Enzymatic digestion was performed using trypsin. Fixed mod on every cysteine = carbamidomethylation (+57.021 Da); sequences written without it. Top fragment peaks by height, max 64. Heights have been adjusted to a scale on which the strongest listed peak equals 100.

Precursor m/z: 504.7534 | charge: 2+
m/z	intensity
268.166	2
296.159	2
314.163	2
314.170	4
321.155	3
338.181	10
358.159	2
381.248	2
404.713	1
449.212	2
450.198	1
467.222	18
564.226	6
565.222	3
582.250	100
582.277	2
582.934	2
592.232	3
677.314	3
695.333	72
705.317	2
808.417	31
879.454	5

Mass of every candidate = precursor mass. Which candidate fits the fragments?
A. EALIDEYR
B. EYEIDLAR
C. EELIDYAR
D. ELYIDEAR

Answer A: EALIDEYR.

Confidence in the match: very strong, 99%
Peak identities:
338.181: y2
467.222: y3
582.250: y4
695.333: y5
808.417: y6
404.713: y6++
879.454: y7
314.170: b3
321.155: y2-NH3
449.212: y3-H2O
450.198: y3-NH3
565.222: y4-NH3
296.159: b3-H2O
358.159: int IDE